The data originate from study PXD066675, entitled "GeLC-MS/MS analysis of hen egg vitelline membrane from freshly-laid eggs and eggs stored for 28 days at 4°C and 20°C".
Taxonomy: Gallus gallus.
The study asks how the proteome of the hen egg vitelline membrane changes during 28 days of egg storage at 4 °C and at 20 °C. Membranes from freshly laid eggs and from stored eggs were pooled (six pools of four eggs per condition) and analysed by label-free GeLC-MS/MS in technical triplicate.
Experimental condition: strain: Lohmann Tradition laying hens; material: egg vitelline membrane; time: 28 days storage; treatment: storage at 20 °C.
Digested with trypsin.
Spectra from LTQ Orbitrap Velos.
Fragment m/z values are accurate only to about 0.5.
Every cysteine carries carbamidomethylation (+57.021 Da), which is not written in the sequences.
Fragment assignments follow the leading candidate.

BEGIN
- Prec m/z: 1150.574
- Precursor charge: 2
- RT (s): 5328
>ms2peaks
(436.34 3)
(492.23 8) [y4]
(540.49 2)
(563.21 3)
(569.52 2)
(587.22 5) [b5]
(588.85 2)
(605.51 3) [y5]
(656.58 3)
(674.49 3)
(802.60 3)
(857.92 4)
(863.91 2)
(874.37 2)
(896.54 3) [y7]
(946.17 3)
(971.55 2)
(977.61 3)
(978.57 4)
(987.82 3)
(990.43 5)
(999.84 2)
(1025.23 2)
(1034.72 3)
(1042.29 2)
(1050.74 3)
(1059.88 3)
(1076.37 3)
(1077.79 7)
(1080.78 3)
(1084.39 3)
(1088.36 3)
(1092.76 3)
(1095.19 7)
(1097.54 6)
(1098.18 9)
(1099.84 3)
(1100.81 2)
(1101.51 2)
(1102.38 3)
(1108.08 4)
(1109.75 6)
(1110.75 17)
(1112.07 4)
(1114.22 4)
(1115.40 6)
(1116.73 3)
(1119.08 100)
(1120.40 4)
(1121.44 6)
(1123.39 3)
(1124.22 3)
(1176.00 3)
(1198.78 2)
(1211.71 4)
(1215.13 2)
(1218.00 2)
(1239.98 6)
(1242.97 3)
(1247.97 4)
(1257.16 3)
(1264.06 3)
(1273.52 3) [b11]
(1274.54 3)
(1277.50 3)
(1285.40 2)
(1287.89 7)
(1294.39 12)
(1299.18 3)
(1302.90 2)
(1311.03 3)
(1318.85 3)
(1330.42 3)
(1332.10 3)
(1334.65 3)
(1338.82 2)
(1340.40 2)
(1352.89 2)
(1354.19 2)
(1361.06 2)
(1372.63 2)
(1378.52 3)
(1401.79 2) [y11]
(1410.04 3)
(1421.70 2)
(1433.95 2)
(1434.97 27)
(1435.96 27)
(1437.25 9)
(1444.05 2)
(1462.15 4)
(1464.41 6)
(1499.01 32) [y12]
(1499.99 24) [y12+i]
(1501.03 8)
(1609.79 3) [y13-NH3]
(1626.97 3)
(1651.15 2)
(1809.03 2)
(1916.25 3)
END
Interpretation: VTEQESKPVQM[+15.9949]MYQIGLFR
ID confidence: 55%
Alternative assignments: VTEQESKPVQMM[+15.9949]YQIGLFR - 45%